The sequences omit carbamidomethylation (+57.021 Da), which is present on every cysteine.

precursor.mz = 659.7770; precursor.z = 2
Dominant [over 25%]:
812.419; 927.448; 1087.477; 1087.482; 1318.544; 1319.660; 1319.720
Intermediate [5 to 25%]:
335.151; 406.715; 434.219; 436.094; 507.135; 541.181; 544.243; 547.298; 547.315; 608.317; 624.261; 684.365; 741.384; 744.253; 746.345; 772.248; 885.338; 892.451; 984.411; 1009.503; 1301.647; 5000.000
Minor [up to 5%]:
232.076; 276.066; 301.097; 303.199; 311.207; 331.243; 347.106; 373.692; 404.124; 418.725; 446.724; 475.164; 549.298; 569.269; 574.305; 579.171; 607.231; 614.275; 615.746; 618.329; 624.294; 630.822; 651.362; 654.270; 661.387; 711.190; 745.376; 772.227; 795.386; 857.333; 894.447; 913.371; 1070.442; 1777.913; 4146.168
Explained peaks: 335.151: y2 +CR, 434.219: y3 +V, 547.298: y4 +I, 684.365: y5 +H, 741.384: y6 +G, 812.419: y7 +A, 406.715: y7++, 927.448: y8 +D, 1087.477: y9 +C, 544.243: y9++, 624.261: y10++ +C, 232.076: b2 +AC, 507.135: b4 +CD, 772.248: b7 +AGH, 885.338: b8 +I, 984.411: b9 +V, 795.386: y7-NH3, 1070.442: y9-NH3, 615.746: y10-NH3++, 744.253: a7, 1318.544: precursor, 276.066: int. CD, 347.106: int. CDA, 404.124: int. CDAG, 436.094: int. CCD
Candidate: ACCDAGHIVCR - 99%
Modified residues: only the fixed ones
Chemical formula: C50H83N19O17S3
Precursor error: +1.4 ppm
Bond coverage: 9 of 10
Precursor neutral mass: 1317.539 Da

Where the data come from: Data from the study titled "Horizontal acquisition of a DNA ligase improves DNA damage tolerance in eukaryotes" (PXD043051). Species: Adineta vaga. Recorded for this sample: material: whole animal soluble protein extract. The proteins had been digested by trypsin. Spectra from timsTOF Pro.